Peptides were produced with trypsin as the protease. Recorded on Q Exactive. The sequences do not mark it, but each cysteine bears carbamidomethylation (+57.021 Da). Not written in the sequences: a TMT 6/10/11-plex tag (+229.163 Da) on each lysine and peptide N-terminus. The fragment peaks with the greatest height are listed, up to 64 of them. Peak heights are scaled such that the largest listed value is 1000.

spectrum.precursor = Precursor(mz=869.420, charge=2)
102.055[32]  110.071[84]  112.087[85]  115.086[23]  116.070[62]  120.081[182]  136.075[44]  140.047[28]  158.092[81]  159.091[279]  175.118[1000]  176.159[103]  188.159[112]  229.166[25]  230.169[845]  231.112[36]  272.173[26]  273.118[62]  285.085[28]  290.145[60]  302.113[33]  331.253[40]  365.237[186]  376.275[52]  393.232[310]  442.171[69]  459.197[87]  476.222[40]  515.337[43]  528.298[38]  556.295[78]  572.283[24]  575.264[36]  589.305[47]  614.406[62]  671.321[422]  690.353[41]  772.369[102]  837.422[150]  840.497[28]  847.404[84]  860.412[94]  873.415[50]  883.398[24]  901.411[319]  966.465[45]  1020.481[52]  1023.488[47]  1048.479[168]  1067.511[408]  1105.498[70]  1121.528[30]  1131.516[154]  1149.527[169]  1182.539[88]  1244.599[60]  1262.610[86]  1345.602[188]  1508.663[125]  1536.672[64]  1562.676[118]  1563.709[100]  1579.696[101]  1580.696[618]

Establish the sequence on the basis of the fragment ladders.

The neutral mass calculated from the precursor m/z 869.420 and charge 2+ is 1736.825 Da.

y ions: C-terminus first, starting mass water plus a proton (19.018):
y1 175.118: +156.100 = R
y2 290.145: +115.027 = D
y3 476.222: +186.077 = W
y4 589.305: +113.083 = L/I
y5 690.353: +101.048 = T
y6 837.422: +147.069 = F
y7 966.465: +129.043 = E
y8 1067.511: +101.046 = T
y9 1182.539: +115.028 = D
y10 1345.602: +163.063 = Y
The gap from the last y ion to the whole peptide (MH+) is 392.23, which corresponds to Y with the terminal +229.16

b ladder, read from the N-terminal end, beginning with a proton (1.007):
b1 393.232: +392.225 = Y with the terminal +229.16
b2 556.295: +163.063 = Y
b3 671.321: +115.026 = D
b4 772.369: +101.048 = T
b5 901.411: +129.042 = E
b6 1048.479: +147.068 = F
b7 1149.527: +101.048 = T
b8 1262.610: +113.083 = L/I
b10 1563.709: +301.099 = possibly D + W
From the last b ion to the whole peptide (MH+ - H2O): 156.11 = R

Result: YYDTEFTLWDR, 1736.825 Da (calculated). The masses do not tell L from I, so that choice is not read from the ladders.

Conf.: 0.99
Peak annotations:
imm E	102.055
imm R-NH3	112.087
imm F	120.081
imm Y	136.075
y(1)-NH3	158.092
imm W	159.091
y(1)	175.118
cleaved tag	230.169
y(2)-NH3	273.118
y(2)	290.145
int(WD)	302.113
a(1)	365.237
b(1)	393.232
y(3)-NH3	459.197
y(3)	476.222
a(2)	528.298
b(2)	556.295
y(4)-NH3	572.283
y(4)	589.305
b(3)	671.321
y(5)	690.353
b(4)	772.369
y(6)	837.422
p-H2O²⁺	860.412
a(5)	873.415
b(5)-H2O	883.398
b(5)	901.411
y(7)	966.465
a(6)	1020.481
b(6)	1048.479
y(8)	1067.511
a(7)	1121.528
b(7)-H2O	1131.516
b(7)	1149.527
y(9)	1182.539
b(8)-H2O	1244.599
b(8)	1262.610
y(10)	1345.602
b(10)	1563.709